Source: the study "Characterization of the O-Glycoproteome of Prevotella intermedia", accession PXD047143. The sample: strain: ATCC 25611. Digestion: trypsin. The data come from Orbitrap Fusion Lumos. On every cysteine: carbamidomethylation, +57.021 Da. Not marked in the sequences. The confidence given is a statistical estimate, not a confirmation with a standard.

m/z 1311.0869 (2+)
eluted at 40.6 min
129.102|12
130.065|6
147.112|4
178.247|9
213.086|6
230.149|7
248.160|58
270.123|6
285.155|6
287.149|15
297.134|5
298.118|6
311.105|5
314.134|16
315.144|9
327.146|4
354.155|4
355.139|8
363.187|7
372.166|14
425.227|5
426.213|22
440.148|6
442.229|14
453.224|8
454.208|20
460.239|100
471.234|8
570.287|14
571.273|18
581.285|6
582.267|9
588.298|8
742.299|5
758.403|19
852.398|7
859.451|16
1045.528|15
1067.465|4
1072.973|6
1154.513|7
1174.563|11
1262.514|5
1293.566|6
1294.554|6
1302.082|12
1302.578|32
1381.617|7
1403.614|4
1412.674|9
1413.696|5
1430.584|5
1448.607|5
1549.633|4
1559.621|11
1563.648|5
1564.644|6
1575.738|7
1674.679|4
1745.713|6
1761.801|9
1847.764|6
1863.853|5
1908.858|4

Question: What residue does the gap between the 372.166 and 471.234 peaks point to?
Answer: With a residue mass of 99.068, valine (V) matches the gap of 99.068.

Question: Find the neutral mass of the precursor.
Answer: 2620.159 Da, where the mass equals 2 times (m/z − 1.00728).

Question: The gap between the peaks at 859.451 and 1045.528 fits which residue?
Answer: Peak-to-peak difference 186.077; matches tryptophan (W), residue mass 186.079.

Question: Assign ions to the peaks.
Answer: y1 +K 147.112; y2 +T 248.160; y3 +D 363.187; y4 +P 460.239; y5 +Q 588.298; y7 +GL 758.403; y8 +T 859.451; y9 +W 1045.528; y10 +E 1174.563; y12 +TH 1412.674; y13 +Y 1575.738; y15 +GE 1761.801; b2 +QW 315.144; b3 +G 372.166; b4 +V 471.234; y1-18 129.102; y2-18 230.149; y4-18 442.229; y5-18 570.287; y5-17 571.273; y18-17^2+ 1067.465; b2-18 297.134; b2-17 298.118; b3-18 354.155; b3-17 355.139; b4-18 453.224; b4-17 454.208; b5-18 581.285; b5-17 582.267; b6-17 742.299; b12-17 1430.584; b13-17 1559.621; a2 287.149; prec-18^2+ 1302.082; prec-17^2+ 1302.578; PD internal 213.086; GVQ internal 285.155; PDT internal 314.134

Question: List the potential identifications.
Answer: QWGVQCTGEYTHEWTGLQPDTK
Certainty: very strong

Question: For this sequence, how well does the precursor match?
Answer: The m/z should be 1311.0899 in theory, so the error is -2.3 ppm.

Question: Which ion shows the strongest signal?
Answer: Ion: y4. m/z: 460.239. Corresponds to the last 4 residues (PDTK), charge 1+.